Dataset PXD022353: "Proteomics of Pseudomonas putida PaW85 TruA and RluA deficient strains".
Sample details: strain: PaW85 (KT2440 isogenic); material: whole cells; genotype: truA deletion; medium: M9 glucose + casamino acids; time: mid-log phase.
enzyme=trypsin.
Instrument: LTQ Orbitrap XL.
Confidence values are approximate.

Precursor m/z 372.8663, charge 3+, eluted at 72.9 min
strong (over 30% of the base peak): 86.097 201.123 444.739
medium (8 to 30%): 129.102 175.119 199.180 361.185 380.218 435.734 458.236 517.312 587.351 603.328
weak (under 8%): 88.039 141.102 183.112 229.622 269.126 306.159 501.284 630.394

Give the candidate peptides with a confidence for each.
DLERPTVMR
Chance of being right: 99%

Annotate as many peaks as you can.
y1	175.119
y2	306.159
y5	603.328
y6²⁺	380.218
y7²⁺	444.739
y8²⁺	501.284
y7-H2O²⁺	435.734
a1	88.039
a2	201.123
Imm-L/I	86.097

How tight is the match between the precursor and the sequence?
By calculation the m/z is 372.8659, which means an error of +1.2 ppm.